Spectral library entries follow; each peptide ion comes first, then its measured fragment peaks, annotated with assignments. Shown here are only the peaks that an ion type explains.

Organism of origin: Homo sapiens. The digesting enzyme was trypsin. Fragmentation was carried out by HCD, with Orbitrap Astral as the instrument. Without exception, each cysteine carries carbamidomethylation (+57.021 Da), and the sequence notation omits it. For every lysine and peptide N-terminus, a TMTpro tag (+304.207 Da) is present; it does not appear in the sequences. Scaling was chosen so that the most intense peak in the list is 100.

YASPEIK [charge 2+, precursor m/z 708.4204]
305.21 45 tag ion
440.28 29 a1
451.32 64 y1
468.28 77 b1
539.31 51 b2
564.40 24 y2
598.35 11 a3
608.33 15 b3-H2O
626.34 55 b3
693.45 6 y3
699.91 33 precursor-NH3²⁺
723.40 7 b4
790.50 100 y4
824.45 10 a5
852.44 51 b5
877.53 28 y5
930.55 13 y6-H2O
937.53 8 a6
948.57 26 y6
965.52 28 b6
P(correct): 99%